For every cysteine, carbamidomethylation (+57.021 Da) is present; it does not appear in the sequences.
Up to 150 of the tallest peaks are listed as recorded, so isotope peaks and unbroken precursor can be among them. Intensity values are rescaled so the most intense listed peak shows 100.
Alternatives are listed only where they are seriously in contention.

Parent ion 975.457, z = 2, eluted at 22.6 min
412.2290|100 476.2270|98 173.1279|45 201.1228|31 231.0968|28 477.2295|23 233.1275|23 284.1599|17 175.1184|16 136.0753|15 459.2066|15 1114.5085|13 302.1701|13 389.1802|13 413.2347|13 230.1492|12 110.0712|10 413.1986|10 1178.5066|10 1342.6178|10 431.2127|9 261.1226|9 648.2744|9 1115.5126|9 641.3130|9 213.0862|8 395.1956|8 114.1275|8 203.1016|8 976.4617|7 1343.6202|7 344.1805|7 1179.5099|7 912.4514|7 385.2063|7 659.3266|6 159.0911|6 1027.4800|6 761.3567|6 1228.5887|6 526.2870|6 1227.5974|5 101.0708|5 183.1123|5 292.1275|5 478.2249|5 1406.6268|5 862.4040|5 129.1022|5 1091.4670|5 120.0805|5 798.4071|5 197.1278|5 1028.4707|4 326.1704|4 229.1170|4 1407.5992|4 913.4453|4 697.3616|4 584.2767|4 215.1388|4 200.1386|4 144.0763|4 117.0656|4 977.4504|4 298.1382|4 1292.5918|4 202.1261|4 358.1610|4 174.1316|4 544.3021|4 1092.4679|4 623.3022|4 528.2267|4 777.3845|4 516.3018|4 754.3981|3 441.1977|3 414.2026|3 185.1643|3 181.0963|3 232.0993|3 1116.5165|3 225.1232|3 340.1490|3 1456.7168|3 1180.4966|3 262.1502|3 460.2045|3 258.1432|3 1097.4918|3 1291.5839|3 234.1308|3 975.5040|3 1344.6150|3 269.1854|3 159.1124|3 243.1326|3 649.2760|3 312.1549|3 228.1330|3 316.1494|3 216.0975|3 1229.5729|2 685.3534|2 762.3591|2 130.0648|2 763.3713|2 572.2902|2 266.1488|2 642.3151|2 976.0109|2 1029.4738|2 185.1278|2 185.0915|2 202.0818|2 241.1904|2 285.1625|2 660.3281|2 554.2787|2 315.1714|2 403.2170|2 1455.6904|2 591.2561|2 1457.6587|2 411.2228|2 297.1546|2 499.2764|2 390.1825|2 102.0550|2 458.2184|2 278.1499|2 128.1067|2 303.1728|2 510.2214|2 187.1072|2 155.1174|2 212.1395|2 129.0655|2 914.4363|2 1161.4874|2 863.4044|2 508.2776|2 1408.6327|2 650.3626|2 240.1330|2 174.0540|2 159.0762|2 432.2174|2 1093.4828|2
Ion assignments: y1 (175.1184), y4 (476.2270), y5 (591.2561), y6 (648.2744), y7 (761.3567), y8 (862.4040), y10 (1091.4670), y11 (1178.5066), y12 (1291.5839), y13 (1406.6268), b2 (201.1228), b3 (302.1701), b4 (431.2127), b5 (544.3021), b6 (659.3266), y4-CH4SO (412.2290), y4-H2O (458.2184), y4-NH3 (459.2066), y6-CH4SO (584.2767), y7-CH4SO (697.3616), y8-CH4SO (798.4071), y9-CH4SO (912.4514), y10-CH4SO (1027.4800), y11-CH4SO (1114.5085), y11-NH3 (1161.4874), y12-CH4SO (1227.5974), b2-H2O (183.1123), b3-H2O (284.1599), b4-H2O (413.1986), b5-H2O (526.2870), b6-H2O (641.3130), b7-H2O (754.3981), b13-NH3 (1342.6178), b14-NH3 (1457.6587), a2 (173.1279), a4 (403.2170), a5 (516.3018), internal-DP-CO (185.0915), internal-LT-H2O (197.1278), internal-TE-CO (203.1016), internal-DP (213.0862), internal-LT (215.1388), internal-NT (216.0975), internal-EL-H2O (225.1232), internal-LD (229.1170), internal-TE (231.0968), internal-EL (243.1326), internal-DLS-H2O (298.1382), internal-DLS (316.1494), internal-LTE-H2O (326.1704), internal-ELD-H2O (340.1490), internal-LTE (344.1805), internal-ELD (358.1610), E immonium (102.0550), a2 isotope (174.1316), b2 isotope (202.1261), internal-TE isotope (232.0993), b3-H2O isotope (285.1625), b3 isotope (303.1728), y4-CH4SO isotope (413.2347), b4-H2O isotope (414.2026), b4 isotope (432.2174), y4 isotope (477.2295), b6-H2O isotope (642.3151), y6 isotope (649.2760), b6 isotope (660.3281), y7 isotope (762.3591), y8 isotope (863.4044), y10 isotope (1092.4679), y11-CH4SO isotope (1115.5126), y11-CH4SO 2nd isotope (1116.5165), y11 isotope (1179.5099), y12 isotope (1292.5918), b13-NH3 isotope (1343.6202), b13-NH3 2nd isotope (1344.6150)
Possible peptides:
1. SLTELDLSDNTLGDPGM[Oxidation]R	90%
2. SLTELDLSDNTLGDP[Oxidation]GMR	10%
The doubt is over which residue is modified.
PTMs: oxidation on M17; Formula: C79H132N22O33S; Bonds covered: 13 of 17; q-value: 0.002; Source protein: NACHT, LRR and PYD domains-containing protein 3 (Nlrp3, Q8R4B8); Residues: 739-756; Neutral mass: 1948.899 Da

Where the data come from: Sample: Mus musculus. The proteins had been digested by trypsin. Mass spectrometer: Q Exactive HF. Fragmentation method: HCD.